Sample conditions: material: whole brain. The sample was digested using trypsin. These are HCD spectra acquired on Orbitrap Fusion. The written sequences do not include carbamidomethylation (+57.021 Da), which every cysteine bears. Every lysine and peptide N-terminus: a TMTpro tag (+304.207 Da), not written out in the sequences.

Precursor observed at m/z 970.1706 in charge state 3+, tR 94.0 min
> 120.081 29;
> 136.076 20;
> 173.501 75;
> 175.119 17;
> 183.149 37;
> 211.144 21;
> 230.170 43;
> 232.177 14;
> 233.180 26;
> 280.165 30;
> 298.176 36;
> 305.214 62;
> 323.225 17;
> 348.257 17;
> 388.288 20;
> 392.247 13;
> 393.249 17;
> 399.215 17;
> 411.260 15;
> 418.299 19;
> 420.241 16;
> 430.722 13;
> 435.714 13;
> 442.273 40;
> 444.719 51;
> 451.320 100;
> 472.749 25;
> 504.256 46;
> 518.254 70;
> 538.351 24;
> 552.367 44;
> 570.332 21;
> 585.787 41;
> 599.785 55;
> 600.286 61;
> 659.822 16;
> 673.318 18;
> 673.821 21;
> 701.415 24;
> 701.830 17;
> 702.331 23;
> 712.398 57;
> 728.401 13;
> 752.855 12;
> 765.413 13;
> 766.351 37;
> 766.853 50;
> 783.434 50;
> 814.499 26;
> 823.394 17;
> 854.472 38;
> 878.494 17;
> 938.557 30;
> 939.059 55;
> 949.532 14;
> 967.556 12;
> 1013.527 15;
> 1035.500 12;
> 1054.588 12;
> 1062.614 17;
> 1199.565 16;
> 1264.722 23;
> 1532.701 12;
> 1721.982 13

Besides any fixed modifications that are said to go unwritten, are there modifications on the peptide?
No modifications to list.

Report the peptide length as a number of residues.
A total of 20 residues.

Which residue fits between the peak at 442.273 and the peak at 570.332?
Measured gap 128.059 versus residue mass 128.059: a match to glutamine (Q).

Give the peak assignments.
y1 +K 451.320, y2 +T 552.367, y3 +C 712.398, y4 +A 783.434, y5 +A 854.472, y6 +L 967.556, y7 +S 1054.588, y9 +PL 1264.722, b1 +H 442.273, b2 +Q 570.332, b4 +GT 728.401, b5²⁺ +C 444.719, b6 +F 1035.500, b6²⁺ 518.254, b7²⁺ +Y 599.785, b8²⁺ +F 673.318, b9²⁺ +G 701.830, b10²⁺ +E 766.351, b5-H2O²⁺ 435.714, internal LP-CO 183.149, internal LP 211.144, internal PLS-H2O 280.165, internal PLS 298.176, internal LPLS 411.260, imm F 120.081, imm Y 136.076, tag ion 305.214, b7²⁺ M+1 600.286, b8²⁺ M+1 673.821, b9²⁺ M+1 702.331, b10²⁺ M+1 766.853

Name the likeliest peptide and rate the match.
HQGTCFYFGELPLSLAACTK
Probability correct: 0.99

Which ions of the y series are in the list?
y1, y2, y3, y4, y5, y6, y7 and y9.

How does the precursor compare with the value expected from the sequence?
That is an error of -0.3 ppm, since the calculated m/z is 970.1709.

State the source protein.
Transient receptor potential cation channel subfamily V member 2 (Trpv2, Q9WUD2), residues 202 to 221.